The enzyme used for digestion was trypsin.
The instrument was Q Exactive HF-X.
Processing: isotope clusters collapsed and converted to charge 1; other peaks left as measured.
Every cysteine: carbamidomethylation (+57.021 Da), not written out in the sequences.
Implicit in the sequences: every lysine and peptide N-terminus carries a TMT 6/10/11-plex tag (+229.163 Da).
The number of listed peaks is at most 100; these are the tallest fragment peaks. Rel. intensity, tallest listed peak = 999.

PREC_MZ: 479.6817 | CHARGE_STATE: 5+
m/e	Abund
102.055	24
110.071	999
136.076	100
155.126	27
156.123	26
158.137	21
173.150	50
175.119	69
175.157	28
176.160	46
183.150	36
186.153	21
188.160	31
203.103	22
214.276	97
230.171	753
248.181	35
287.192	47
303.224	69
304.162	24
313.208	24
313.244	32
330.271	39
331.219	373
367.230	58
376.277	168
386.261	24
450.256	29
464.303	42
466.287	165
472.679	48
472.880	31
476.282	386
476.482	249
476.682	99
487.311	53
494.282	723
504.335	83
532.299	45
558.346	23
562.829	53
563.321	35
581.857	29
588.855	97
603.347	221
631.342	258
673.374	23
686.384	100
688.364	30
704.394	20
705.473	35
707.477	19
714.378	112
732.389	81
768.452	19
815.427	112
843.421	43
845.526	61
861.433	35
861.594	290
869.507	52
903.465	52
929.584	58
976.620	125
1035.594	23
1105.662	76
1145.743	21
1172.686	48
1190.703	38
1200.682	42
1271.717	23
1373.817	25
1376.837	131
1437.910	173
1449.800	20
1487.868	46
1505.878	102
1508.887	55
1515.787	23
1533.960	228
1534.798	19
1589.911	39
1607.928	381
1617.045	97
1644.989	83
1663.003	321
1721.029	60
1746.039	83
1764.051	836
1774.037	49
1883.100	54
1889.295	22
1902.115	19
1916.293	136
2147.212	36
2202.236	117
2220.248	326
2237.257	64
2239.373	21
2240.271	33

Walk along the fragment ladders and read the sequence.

Precursor: m/z 479.6817; charge: 5+; neutral mass: 2393.372 Da.

With water plus a proton (19.018) as the starting point, the y ladder from the C-terminus reads:
y1 376.277: +357.259 = K(+229.16)
y2 504.335: +128.058 = Q
y3 861.594: +357.259 = K(+229.16)
y4 976.620: +115.026 = D
y5 1105.662: +129.042 = E
y7 1533.960: +428.298 = tentatively A + K(+229.16), order unknown
y8 1663.003: +129.043 = E
y9 1764.051: +101.048 = T
Last y ion to whole peptide (MH+): 630.33 = an unassigned stretch

The b series goes from the N-terminus, and its starting value is a proton (1.007):
b1 331.219: +330.212 = T with the terminal +229.16
b2 494.282: +163.063 = Y
b3 631.342: +137.060 = H
b4 732.389: +101.047 = T
b5 861.433: +129.044 = E

Putting the steps together: TYHTE{428.298}EDKQK. This is not a full sequence.

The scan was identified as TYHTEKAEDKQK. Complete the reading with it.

- K[+229.1629]A: calculated 428.295, observed 428.298
Peptide mass: 2393.373 Da (calculated).

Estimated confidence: 99%
Peaks accounted for: {"376.277": "y(1)", "504.335": "y(2)", "861.594": "y(3)", "976.620": "y(4)", "1105.662": "y(5)", "588.855": "y(6)^2+", "1533.960": "y(7)", "1663.003": "y(8)", "1764.051": "y(9)", "331.219": "b(1)", "494.282": "b(2)", "631.342": "b(3)", "732.389": "b(4)", "861.433": "b(5)", "487.311": "y(2)-NH3", "1644.989": "y(8)-H2O", "1746.039": "y(9)-H2O", "1883.100": "y(10)-H2O", "714.378": "b(4)-H2O", "843.421": "b(5)-H2O", "1200.682": "b(6)-H2O", "1271.717": "b(7)-H2O", "1515.787": "b(9)-H2O", "303.224": "a(1)", "466.287": "a(2)", "603.347": "a(3)", "704.394": "a(4)", "476.282": "prec-NH3^5+", "558.346": "internal-EKA", "673.374": "internal-KAED", "102.055": "imm(E)", "110.071": "imm(H)", "136.076": "imm(Y)", "230.171": "intact tag", "476.482": "prec-NH3^5+ isotope", "476.682": "prec-NH3^5+ 2nd isotope"}